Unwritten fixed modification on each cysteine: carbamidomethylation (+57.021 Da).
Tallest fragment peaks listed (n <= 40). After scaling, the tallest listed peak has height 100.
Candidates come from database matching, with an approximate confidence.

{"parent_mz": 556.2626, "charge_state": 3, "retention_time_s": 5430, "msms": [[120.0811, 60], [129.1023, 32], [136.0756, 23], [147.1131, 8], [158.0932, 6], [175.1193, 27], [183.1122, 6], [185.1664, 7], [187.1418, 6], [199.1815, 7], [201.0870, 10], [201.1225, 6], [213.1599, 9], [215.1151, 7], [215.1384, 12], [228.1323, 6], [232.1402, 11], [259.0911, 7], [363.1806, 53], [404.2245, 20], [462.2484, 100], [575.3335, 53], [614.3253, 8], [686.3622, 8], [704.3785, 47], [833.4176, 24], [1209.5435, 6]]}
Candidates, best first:
#1 LNEDGSFAEEIVMGR	0.99
Explained intensity: 76% | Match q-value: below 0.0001 | Taxon: Streptococcus mutans
What each peak is: y1 175.1193, y2 232.1402, y3 363.1806, y4 462.2484, y5 575.3335, y6 704.3785, y7 833.4176, b2 228.1323, y1-NH3 158.0932, y2-NH3 215.1151, y6-H2O 686.3622, int IV-CO 185.1664, int AE 201.0870, int IV 213.1599, int EE 259.0911, imm F 120.0811

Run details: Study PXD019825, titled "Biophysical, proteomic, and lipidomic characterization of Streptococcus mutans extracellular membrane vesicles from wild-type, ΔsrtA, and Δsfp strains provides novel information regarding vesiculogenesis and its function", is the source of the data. Sampled organism(s): Streptococcus mutans serotype C. Sample details: material: cytoplasmic membrane; medium: Terleckyj defined medium; genotype: srtA deletion. Protein cleavage by trypsin. Spectra from Q Exactive HF.